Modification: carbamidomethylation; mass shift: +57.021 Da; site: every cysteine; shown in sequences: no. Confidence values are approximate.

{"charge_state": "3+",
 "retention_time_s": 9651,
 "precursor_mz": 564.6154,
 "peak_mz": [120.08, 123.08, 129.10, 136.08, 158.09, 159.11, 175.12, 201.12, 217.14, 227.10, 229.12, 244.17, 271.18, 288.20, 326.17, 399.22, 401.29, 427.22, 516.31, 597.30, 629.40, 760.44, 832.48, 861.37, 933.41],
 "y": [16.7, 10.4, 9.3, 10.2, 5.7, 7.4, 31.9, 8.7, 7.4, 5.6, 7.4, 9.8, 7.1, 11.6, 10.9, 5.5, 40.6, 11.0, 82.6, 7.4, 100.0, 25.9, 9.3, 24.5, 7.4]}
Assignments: 158.09 is y1-17, 175.12 is y1, 201.12 is int. EV-28, 227.10 is int. PE, 229.12 is int. EV, 271.18 is y2-17, 288.20 is y2, 326.17 is int. PEV, 401.29 is y3, 427.22 is b4, 516.31 is y4, 629.40 is y5, 760.44 is y6, 861.37 is b8
Possible sequences:
1. TPEVSTMDAMLDLIR, firm, 99%
Mods: none
Monoisotopic mass: 1690.8270 Da
Precursor mass error: -1.5 ppm
Backbone bonds with an ion: 8 of 14
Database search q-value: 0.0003
Protein match: Excitatory amino acid transporter 3 (Slc1a1, P51906)
Residues: 133-147
Precursor neutral mass: 1690.824 Da
Residues the ladder does not order: T1-V4, S5-D8

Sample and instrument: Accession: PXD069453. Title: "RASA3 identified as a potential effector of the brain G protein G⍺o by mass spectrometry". Organism: Mus musculus. The sample: material: whole brain lysate immunoprecipitate; treatment: anti-Gαo IP, GTPγS; dose: 100 µM nucleotide; extract: gel plug in-gel tryptic digest. Protease: trypsin. The data come from Q Exactive Plus.